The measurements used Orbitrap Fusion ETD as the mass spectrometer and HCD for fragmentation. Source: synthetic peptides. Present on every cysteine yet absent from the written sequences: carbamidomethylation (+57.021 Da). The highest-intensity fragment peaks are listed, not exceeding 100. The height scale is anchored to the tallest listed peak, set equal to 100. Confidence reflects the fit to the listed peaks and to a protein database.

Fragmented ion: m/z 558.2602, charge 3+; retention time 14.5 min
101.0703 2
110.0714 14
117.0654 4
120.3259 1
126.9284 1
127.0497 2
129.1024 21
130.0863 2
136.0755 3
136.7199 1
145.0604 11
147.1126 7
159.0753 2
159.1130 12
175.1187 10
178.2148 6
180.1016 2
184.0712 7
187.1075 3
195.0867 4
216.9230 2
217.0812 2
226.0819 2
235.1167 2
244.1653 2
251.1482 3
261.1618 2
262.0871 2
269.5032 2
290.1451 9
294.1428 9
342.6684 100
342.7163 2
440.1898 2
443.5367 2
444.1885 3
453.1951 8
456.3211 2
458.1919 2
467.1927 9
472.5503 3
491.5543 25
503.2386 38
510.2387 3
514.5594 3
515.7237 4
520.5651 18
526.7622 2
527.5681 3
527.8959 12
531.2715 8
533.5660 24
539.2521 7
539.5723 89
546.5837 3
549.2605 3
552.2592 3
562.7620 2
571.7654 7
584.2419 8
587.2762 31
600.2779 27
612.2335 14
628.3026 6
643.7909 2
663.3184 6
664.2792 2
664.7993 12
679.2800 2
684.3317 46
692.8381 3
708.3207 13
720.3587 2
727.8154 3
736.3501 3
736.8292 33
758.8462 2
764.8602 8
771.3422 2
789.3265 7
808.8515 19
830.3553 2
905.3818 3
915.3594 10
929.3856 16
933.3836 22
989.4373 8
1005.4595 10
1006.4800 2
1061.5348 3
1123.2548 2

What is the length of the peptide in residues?
16 residues long.

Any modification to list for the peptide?
None to report.

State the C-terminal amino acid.
It is arginine (R).

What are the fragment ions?
- y1+, 175.12
- y2+, 290.15
- y5+, 587.28
- y5++, 294.14
- y6+, 684.33
- y6++, 342.67
- y9+, 1005.46
- y9++, 503.24
- y10++, 571.77
- y11++, 600.28
- y12++, 664.80
- y13++, 708.32
- y13+++, 472.55
- y14++, 736.83
- y14+++, 491.55
- y15+++, 520.57
- b10+, 989.44
- y10-H2O++, 562.76
- y14-H2O++, 727.82
- y15-H2O++, 771.34
- precursor-H2O+++, 552.26
- internal SG-CO, 117.07
- internal SG-H2O, 127.05
- internal SG, 145.06
- internal GH, 195.09
- internal SE, 217.08
- internal HP, 235.12
- H immonium, 110.07

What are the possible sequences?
{"ISGSEGHPSHPPAEDR": "near certain, 99%"}